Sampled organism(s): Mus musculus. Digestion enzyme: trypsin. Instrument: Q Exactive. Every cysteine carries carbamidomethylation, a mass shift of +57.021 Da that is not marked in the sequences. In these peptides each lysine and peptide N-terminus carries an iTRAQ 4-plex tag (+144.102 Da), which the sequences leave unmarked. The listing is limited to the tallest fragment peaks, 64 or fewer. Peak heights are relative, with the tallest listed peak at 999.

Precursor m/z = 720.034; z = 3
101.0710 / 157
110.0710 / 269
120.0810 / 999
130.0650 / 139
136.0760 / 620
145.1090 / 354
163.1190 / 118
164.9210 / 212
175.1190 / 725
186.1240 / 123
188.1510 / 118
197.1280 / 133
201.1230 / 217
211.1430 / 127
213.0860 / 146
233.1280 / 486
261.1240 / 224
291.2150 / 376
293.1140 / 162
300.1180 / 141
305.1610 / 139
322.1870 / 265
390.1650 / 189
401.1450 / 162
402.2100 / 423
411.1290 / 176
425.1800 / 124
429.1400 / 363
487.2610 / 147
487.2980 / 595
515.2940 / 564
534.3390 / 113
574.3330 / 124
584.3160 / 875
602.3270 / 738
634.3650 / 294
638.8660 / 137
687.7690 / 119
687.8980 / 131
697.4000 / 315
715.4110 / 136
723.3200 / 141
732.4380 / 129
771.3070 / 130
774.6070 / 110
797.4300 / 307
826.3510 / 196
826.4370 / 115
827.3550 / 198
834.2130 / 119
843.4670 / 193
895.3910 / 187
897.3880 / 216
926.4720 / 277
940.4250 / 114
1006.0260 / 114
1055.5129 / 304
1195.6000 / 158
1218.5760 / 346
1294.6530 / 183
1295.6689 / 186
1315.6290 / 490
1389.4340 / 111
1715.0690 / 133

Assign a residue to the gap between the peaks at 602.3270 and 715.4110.
The distance between the peaks is 113.0840, which fits the residue mass of leucine or isoleucine (L/I), 113.0841.

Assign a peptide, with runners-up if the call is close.
AEGLSLQPYEEYFNVVR
Est. probability: 99%

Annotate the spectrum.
{"175.12": "y1", "487.30": "y4", "634.37": "y5", "797.43": "y6", "926.47": "y7", "1055.51": "y8", "1218.58": "y9", "1315.63": "y10", "402.21": "b3", "515.29": "b4", "602.33": "b5", "715.41": "b6", "843.47": "b7", "584.32": "b5-H2O", "697.40": "b6-H2O", "826.44": "b7-NH3", "188.15": "a1", "574.33": "a5", "201.12": "int(LS)", "233.13": "int(PY-CO)", "261.12": "int(PY)", "293.11": "int(YE)", "390.17": "int(PYE)", "425.18": "int(YFN)", "101.07": "Q immonium", "120.08": "F immonium", "136.08": "Y immonium", "145.11": "whole tag"}

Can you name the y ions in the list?
y1, y4, y5, y6, y7, y8, y9 and y10.

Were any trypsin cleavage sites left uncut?
No missed cleavages.